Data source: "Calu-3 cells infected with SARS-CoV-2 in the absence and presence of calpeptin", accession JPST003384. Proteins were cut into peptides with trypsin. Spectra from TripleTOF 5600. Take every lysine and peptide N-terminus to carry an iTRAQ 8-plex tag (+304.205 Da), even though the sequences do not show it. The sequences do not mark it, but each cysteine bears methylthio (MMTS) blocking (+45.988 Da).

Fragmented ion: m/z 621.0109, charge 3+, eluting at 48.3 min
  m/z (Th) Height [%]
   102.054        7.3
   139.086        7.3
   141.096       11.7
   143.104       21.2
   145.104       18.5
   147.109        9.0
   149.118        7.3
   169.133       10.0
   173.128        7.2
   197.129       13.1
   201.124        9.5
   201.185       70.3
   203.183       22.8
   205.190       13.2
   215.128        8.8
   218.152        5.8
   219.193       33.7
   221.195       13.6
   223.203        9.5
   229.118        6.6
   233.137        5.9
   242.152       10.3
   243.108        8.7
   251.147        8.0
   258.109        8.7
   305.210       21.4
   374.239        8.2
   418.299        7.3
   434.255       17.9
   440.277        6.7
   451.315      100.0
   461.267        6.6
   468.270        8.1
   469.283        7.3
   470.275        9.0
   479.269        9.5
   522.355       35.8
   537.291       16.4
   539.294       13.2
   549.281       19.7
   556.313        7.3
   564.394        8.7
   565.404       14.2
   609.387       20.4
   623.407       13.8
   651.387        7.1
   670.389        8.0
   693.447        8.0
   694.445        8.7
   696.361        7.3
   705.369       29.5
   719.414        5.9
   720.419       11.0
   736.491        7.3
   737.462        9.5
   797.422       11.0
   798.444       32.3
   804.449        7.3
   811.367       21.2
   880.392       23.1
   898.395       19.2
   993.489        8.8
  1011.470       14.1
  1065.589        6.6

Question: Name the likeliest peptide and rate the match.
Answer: EDFDSLLQSAK (0.99)

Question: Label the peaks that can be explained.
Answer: 451.315 (y1), 522.355 (y2), 705.369 (y10-H2O^2+), 880.392 (b5-H2O), 305.210 (cleaved tag), 811.367 (b4), 609.387 (y3), 549.281 (b2), 898.395 (b5), 434.255 (b1), 720.419 (y4-NH3), 993.489 (b6-H2O), 102.054 (E immonium), 696.361 (b3)

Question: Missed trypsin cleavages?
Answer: No missed cleavages.

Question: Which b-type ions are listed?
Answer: b1, b2, b3, b4 and b5.

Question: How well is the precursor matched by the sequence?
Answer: The m/z calculates to 621.0103, so the error is +1.0 ppm.